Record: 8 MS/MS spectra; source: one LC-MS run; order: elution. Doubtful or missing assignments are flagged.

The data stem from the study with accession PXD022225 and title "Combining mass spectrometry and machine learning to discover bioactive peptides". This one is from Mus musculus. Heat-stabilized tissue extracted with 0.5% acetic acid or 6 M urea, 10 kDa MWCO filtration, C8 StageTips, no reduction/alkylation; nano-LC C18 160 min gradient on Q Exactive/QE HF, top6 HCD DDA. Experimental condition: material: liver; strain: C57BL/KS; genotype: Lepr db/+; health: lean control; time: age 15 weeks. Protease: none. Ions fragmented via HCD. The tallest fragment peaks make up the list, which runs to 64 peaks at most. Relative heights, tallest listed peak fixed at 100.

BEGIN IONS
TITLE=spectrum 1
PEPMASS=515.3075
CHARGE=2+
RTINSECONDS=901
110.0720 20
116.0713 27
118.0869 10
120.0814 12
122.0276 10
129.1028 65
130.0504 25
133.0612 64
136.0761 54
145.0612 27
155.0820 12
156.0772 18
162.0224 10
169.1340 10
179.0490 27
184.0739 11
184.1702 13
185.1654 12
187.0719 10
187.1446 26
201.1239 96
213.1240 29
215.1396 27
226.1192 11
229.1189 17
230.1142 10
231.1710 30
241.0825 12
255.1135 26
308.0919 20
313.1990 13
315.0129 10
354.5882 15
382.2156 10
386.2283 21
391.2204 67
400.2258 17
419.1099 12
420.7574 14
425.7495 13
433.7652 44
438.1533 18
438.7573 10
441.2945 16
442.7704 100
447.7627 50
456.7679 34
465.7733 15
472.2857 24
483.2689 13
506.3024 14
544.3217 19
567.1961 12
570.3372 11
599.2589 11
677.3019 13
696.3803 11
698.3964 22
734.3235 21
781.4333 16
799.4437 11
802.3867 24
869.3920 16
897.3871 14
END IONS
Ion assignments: 118.09 [y1]; 231.17 [y2]; 313.20 [b3]; 441.29 [b4]; 570.34 [b5]; 698.40 [b7]; 799.44 [b8]; 400.23 [b8++]; 456.77 [b9++]; 781.43 [b8-H2O]; 391.22 [b8-H2O++]; 447.76 [b9-H2O++]; 506.30 [p-H2O++]; 230.11 [internal-GAT]
Candidate: RGVKEGATLV
Posterior probability: 0.95
Calculated mass: 1028.5978 Da
Intensity explained: 22%
Bond coverage: 6 of 9
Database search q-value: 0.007
Source protein: Cytosolic 10-formyltetrahydrofolate dehydrogenase (Aldh1l1, Q8R0Y6)

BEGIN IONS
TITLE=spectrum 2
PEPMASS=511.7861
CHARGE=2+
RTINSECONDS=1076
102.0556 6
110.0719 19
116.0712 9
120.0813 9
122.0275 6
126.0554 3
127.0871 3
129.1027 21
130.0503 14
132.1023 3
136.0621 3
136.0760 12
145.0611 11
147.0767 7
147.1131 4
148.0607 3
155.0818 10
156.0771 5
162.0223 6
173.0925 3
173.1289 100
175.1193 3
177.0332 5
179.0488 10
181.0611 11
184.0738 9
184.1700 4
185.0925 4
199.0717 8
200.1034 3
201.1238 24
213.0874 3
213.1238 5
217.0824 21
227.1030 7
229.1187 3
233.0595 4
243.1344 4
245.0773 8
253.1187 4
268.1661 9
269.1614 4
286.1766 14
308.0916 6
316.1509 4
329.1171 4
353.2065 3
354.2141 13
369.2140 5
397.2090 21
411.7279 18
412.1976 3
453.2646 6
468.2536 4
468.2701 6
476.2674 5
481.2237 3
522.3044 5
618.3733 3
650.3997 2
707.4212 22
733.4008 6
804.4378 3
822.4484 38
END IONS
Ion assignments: 253.12 [y2]; 522.30 [y4]; 650.40 [y5]; 707.42 [y6]; 354.21 [y6++]; 822.45 [y7]; 411.73 [y7++]; 468.27 [y8++]; 201.12 [b2]; 316.15 [b3]; 804.44 [y7-H2O]; 173.13 [a2]; 229.12 [internal-LD]; 136.08 [Y immonium]
Candidate: SLDGKRLYA
Posterior probability: 0.98
Calculated mass: 1021.5556 Da
Intensity explained: 42%
Bond coverage: 6 of 8
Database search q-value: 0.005

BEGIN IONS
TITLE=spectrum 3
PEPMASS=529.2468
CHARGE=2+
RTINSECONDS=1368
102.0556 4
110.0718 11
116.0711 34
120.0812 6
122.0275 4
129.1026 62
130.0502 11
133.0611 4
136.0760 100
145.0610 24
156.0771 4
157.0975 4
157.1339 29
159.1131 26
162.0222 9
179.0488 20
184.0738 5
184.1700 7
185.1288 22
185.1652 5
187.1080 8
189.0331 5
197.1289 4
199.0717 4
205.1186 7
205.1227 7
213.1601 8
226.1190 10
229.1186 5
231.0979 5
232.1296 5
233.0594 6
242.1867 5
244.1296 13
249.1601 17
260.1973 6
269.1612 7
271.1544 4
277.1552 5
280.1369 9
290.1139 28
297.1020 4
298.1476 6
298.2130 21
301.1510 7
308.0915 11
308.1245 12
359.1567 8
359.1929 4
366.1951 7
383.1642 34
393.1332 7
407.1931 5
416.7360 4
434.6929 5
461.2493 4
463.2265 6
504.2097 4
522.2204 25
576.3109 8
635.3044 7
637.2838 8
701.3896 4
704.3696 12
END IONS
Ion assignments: 116.07 [y1]; 231.10 [y2]; 359.19 [y3]; 637.28 [y5]; 145.06 [b2]; 308.12 [b3]; 290.11 [b3-H2O]; 359.16 [internal-DKD]; 407.19 [internal-YDK]; 522.22 [internal-YDKD]; 136.08 [Y immonium]
Candidate: GSYIYDKDP
Posterior probability: 0.95
Calculated mass: 1056.4764 Da
Intensity explained: 33%
Bond coverage: 6 of 8
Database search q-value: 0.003
Source protein: Cysteine-rich protein 2 (Crip2, Q9DCT8)

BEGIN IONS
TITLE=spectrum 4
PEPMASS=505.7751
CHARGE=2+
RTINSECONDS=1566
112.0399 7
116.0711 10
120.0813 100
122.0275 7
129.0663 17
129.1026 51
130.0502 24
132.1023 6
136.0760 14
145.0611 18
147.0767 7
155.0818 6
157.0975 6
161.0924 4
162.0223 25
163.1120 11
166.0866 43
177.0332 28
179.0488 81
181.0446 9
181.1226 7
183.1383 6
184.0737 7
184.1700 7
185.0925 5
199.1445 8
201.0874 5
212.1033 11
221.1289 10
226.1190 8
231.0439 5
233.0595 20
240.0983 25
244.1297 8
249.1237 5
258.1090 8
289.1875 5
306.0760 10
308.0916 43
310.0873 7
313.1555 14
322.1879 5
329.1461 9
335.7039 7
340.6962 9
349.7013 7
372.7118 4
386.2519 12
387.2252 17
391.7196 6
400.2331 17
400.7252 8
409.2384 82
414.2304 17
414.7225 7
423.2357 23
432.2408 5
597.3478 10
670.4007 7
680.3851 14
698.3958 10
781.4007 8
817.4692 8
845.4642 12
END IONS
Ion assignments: nothing assigned
Candidate: unknown

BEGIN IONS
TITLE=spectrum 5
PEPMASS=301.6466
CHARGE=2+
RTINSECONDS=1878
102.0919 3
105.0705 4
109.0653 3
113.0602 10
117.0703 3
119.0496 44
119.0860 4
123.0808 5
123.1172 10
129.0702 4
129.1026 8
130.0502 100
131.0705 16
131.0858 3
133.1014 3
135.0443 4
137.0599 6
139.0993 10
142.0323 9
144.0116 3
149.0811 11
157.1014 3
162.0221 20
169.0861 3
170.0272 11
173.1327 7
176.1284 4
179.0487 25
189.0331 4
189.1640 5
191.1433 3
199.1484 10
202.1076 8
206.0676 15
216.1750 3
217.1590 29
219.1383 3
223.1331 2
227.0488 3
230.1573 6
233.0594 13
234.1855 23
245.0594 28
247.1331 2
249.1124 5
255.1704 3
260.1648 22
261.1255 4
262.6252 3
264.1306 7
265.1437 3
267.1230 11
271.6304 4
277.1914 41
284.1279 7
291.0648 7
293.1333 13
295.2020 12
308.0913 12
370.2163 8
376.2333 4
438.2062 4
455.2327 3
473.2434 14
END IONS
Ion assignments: nothing assigned
Candidate: unidentified

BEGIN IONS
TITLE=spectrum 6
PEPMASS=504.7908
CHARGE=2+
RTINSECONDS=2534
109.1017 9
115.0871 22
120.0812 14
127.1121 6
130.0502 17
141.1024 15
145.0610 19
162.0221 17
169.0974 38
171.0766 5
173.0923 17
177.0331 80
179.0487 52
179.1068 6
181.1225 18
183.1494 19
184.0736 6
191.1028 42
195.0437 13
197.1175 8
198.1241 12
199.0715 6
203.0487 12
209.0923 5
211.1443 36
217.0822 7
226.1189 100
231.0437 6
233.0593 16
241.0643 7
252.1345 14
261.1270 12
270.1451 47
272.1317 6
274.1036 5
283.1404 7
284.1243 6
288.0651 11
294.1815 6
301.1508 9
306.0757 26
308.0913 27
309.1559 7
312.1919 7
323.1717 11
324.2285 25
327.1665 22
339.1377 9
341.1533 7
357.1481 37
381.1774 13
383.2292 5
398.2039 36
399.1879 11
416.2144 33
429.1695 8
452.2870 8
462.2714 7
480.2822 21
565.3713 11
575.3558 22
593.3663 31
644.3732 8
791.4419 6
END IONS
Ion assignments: 191.10 [y2]; 416.21 [y4]; 169.10 [b2]; 270.15 [b3]; 480.28 [b5]; 593.37 [b6]; 173.09 [y2-H2O]; 301.15 [y3-H2O]; 398.20 [y4-H2O]; 399.19 [y4-NH3]; 252.13 [b3-H2O]; 462.27 [b5-H2O]; 575.36 [b6-H2O]; 141.10 [a2]; 452.29 [a5]; 565.37 [a6]; 294.18 [internal-TPI-H2O]; 309.16 [internal-PQT-H2O]; 312.19 [internal-TPI]; 324.23 [internal-PIL]; 327.17 [internal-PQT]; 383.23 [internal-ATPI]
Candidate: PATPILPQTA
Posterior probability: 0.95
Calculated mass: 1007.5651 Da
Intensity explained: 38%
Bond coverage: 5 of 9
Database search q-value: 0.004
Source protein: Nuclear factor 1 C-type (Nfic, P70255)

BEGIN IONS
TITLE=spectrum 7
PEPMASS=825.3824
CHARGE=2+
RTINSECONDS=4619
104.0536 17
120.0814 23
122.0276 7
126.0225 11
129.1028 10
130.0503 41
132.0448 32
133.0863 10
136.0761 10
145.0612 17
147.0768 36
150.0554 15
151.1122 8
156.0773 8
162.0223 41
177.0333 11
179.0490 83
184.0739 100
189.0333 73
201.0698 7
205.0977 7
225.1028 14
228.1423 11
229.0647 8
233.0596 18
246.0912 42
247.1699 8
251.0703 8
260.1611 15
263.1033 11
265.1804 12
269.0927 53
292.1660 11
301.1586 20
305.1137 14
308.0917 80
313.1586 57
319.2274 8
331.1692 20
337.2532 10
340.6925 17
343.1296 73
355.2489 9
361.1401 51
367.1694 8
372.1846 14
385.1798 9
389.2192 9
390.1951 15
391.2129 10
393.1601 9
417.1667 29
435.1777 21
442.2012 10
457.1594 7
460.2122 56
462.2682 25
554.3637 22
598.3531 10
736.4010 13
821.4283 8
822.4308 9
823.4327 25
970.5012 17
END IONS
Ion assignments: nothing assigned
Candidate: none found

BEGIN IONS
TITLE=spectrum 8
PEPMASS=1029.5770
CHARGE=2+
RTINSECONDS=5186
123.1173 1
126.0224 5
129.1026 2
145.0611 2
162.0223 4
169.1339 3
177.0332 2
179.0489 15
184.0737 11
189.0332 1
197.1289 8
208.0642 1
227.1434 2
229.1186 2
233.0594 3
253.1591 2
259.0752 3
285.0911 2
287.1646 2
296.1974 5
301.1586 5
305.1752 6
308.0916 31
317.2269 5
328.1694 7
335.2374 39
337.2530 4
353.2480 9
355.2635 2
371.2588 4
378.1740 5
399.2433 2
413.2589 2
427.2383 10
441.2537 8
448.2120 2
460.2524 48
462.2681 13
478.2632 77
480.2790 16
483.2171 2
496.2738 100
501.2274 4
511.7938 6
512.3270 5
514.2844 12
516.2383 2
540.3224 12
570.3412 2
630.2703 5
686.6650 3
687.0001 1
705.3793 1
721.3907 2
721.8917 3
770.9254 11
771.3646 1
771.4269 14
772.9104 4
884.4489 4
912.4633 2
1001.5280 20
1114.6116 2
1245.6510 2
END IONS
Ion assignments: nothing assigned
Candidate: unknown